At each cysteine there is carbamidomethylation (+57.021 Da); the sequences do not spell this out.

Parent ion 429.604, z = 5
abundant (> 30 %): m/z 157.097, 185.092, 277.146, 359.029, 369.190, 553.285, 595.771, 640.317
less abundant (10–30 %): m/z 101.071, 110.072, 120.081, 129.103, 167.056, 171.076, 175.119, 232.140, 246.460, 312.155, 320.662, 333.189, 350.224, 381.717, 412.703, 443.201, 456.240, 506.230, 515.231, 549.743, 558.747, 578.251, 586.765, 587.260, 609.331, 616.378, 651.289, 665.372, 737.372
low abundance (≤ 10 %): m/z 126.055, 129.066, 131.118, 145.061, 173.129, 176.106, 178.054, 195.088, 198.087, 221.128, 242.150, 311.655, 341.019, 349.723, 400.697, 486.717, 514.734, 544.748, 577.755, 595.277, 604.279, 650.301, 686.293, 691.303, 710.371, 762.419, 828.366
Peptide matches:
* [Gln->pyro-Glu]-QSLGHGQHGSGSGQSPSPSRGR [0.90]
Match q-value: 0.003
From protein: Hornerin (HRNR, Q86YZ3)
Residues the ladder does not order: Q1-L3, G4-H5, G6-Q7, S15-R20
Annotation: 175.119 is y1, 232.140 is y2, 312.155 is b3, 506.230 is b5, 691.303 is b7, 828.366 is b8, 443.201 is b9++, 486.717 is b10++, 515.231 is b11++, 558.747 is b12++, 587.260 is b13++, 651.289 is b14++, 650.301 is y14-NH3++, 549.743 is b12-H2O++, 578.251 is b13-H2O++, 686.293 is b15-NH3++, 171.076 is a2, 101.071 is imm Q, 110.072 is imm H

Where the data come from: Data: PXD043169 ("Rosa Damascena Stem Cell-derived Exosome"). The sample comes from Rosa x damascena. Experimental condition: material: stem cell-derived exosome; extract: SDS-PAGE in-gel tryptic digest. The proteins were cleaved with trypsin. Note that the instrument was Q Exactive.